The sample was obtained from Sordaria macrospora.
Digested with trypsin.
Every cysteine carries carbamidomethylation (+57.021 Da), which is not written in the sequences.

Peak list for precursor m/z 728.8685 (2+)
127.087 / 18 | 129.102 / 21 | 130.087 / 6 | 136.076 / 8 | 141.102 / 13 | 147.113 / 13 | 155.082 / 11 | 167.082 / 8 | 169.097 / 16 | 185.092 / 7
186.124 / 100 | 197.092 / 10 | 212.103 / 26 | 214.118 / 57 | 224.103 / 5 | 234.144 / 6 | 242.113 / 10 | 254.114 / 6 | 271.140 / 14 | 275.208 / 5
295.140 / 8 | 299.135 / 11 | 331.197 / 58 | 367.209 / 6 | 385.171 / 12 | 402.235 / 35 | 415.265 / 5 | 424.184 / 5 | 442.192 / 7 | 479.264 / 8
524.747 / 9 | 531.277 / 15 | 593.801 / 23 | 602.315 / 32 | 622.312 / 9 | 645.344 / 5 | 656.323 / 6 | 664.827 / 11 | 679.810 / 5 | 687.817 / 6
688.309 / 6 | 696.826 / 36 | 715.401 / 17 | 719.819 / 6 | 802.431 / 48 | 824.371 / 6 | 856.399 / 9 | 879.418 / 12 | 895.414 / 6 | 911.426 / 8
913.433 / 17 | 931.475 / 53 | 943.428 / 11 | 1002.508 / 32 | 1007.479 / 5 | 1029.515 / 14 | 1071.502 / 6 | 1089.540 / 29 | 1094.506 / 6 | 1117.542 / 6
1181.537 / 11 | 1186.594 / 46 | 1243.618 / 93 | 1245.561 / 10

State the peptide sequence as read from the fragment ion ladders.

With m/z 728.8685 and charge 2+, the precursor has a neutral mass of 1455.722 Da.

y series (read from the C-terminus; start 19.018, water plus a proton):
y1 147.113: +128.095 = K
y2 234.144: +87.031 = S
y3 331.197: +97.053 = P
y4 402.235: +71.038 = A
y5 531.277: +129.042 = E
y6 602.315: +71.038 = A
y7 715.401: +113.086 = L/I
y8 802.431: +87.030 = S
y9 931.475: +129.044 = E
y10 1002.508: +71.033 = A
y11 1089.540: +87.032 = S
y12 1186.594: +97.054 = P
y13 1243.618: +57.024 = G
MH+ - last y ion: 213.11 = possibly G + R, or N + V (order not shown)

b ladder, starting at 1.007 for a proton, read from the N-terminus:
b2 214.118: +213.111 = possibly G + R, or N + V (order not shown)
b3 271.140: +57.022 = G

Reading, N- to C-terminus: (213.111 Da)GPSAESLAEAPSK (unresolved stretches are given as masses). Mass does not tell L from I, so L stands for either.

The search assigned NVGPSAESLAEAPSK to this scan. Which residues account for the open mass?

NV accounts for the 213.111 gap (calc. 213.111).
Whole peptide: calculated 1455.721 Da, measured 1455.722.

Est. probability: 0.99
Marked peaks:
* 186.124 = a2
* 1243.618 = y13
* 331.197 = y3
* 214.118 = b2
* 931.475 = y9
* 802.431 = y8
* 1186.594 = y12
* 402.235 = y4
* 1002.508 = y10
* 602.315 = y6
* 1089.540 = y11
* 593.801 = y12++
* 129.102 = y1-H2O
* 127.087 = int. GP-CO
* 715.401 = y7
* 169.097 = int. AP
* 531.277 = y5
* 271.140 = b3
* 147.113 = y1
* 141.102 = int. AP-CO
* 385.171 = int. PSAE
* 155.082 = int. GP
* 197.092 = b2-NH3
* 242.113 = int. GPS
* 622.312 = y13++
* 167.082 = int. PS-H2O
* 185.092 = int. PS
* 254.114 = b3-NH3
* 130.087 = y1-NH3
* 234.144 = y2
* 224.103 = int. GPS-H2O